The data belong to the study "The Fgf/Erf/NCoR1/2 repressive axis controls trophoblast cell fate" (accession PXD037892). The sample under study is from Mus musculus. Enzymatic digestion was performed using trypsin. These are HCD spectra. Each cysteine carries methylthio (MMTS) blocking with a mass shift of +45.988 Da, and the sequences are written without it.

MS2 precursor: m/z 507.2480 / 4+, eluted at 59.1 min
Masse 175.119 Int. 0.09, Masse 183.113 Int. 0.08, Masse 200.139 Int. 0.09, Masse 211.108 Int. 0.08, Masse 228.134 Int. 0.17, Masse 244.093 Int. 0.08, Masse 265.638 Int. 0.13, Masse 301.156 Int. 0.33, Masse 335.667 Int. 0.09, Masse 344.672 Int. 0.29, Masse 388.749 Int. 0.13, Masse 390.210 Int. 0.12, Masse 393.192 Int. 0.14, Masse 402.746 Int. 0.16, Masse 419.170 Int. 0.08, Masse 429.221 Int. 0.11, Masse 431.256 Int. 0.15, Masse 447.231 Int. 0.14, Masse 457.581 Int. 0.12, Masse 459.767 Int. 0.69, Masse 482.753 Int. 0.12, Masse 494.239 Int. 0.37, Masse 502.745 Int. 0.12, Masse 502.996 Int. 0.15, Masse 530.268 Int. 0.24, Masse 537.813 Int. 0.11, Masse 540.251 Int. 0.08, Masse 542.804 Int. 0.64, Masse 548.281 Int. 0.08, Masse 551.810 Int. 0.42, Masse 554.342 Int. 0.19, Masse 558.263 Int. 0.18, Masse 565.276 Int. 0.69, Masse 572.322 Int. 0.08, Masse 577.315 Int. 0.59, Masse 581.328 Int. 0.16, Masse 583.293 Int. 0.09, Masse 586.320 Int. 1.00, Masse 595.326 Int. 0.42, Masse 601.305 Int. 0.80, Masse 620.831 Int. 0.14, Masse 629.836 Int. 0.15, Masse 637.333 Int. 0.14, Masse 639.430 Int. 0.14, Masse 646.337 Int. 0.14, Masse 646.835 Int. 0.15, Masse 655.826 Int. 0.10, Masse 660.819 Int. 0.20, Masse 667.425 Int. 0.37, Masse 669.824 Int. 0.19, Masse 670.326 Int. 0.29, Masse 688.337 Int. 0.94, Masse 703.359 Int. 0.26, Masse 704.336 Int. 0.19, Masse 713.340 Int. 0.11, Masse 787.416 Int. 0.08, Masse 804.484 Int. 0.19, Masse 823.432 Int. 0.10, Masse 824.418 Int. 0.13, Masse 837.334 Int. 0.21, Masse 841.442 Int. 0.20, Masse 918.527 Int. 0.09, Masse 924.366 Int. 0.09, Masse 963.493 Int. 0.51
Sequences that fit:
* RVLGQLHGGPSSCSAT(-h2o)GTNR, 0.85
Chemical formula: C81H136N30O27S2 | Theoretical neutral mass: 2024.9633 Da | Bond coverage: 13 of 19 | Protein match: Protease 1 (P15636) | Residues whose order the peaks leave open: R1-Q5, P10-S11, T18-N19
Fragment ions:
- 586.320: b12-H2O^2+
- 688.337: y7
- 601.305: y6
- 459.767: b9^2+
- 542.804: b11-H2O^2+
- 551.810: b11^2+
- 595.326: b12^2+
- 667.425: b6
- 301.156: y6^2+
- 344.672: y7^2+
- 670.326: y7-H2O
- 530.268: y5
- 837.334: y8
- 660.819: b13-H2O^2+
- 804.484: b7
- 704.336: b14-H2O^2+
- 669.824: b13^2+
- 554.342: b5
- 402.746: b7^2+
- 431.256: b8^2+
- 502.996: precursor-NH3^4+
- 639.430: a6
- 447.231: y4
- 265.638: y5^2+
- 390.210: y3
- 502.745: precursor-H2O^4+
- 713.340: b14^2+
- 429.221: y4-H2O
- 335.667: y7-H2O^2+
- 175.119: y1
- 924.366: y9
- 918.527: b9
- 583.293: y6-H2O
- 419.170: y8^2+